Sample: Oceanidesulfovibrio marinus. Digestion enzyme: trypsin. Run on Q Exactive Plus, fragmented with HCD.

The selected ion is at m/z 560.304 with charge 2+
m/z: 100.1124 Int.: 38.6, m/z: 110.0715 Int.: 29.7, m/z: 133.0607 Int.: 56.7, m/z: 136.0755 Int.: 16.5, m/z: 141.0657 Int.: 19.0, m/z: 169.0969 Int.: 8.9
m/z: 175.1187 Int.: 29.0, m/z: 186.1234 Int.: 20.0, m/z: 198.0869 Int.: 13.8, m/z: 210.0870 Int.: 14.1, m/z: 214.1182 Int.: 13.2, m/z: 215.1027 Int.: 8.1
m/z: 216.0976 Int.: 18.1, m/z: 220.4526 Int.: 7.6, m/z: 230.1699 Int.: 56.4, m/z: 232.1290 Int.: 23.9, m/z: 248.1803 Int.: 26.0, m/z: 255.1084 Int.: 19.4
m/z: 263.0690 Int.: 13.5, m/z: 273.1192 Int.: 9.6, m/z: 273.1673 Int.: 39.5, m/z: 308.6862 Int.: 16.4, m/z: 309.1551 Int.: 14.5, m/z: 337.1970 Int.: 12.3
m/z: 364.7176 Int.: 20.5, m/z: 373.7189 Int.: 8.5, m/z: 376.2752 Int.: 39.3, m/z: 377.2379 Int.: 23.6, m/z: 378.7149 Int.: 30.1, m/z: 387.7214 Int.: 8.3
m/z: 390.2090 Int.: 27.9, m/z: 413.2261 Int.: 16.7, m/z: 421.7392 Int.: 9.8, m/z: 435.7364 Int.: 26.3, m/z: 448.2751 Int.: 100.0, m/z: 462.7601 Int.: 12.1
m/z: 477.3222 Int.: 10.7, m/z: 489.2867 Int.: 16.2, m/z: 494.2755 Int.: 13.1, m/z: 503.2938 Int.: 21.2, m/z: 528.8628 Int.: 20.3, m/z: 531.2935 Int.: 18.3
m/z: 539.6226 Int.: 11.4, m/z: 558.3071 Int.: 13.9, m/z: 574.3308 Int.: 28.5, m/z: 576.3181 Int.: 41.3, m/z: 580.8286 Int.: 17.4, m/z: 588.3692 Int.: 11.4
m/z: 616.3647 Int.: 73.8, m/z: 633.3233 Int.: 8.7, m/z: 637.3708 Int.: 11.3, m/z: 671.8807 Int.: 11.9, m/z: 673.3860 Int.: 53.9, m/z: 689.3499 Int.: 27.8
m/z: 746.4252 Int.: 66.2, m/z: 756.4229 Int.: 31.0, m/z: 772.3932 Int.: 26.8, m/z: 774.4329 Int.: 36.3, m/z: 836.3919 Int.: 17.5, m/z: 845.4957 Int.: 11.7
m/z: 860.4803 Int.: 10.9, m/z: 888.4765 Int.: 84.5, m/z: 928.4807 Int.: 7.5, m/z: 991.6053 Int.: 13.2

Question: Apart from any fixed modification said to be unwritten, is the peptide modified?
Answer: Yes; a TMT 6/10/11-plex tag on the N-terminus.

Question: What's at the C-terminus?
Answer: N = asparagine.

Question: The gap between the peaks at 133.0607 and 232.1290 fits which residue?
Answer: The step is 99.0683; valine (V) has residue mass 99.0684 and matches it.

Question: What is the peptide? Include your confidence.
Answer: [TMT6plex]-FAPAGTNVN
P(correct): 99%

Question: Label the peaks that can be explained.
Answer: y1+ = 133.0607; y2+ = 232.1290; b1+ = 377.2379; b2+ = 448.2751; b4+ = 616.3647; b5+ = 673.3860; b6+ = 774.4329; b7+ = 888.4765; y2-H2O+ = 214.1182; y2-NH3+ = 215.1027; b6-H2O+ = 756.4229; a4+ = 588.3692; a7+ = 860.4803; internal GTN-H2O = 255.1084; internal GTN = 273.1192; intact tag = 230.1699

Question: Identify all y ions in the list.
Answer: y1 and y2.

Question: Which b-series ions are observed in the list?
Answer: b1, b2, b4, b5, b6 and b7.

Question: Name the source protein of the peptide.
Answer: Diaminopimelate epimerase (dapF, A0A6P1ZCQ3), residues 172 to 180.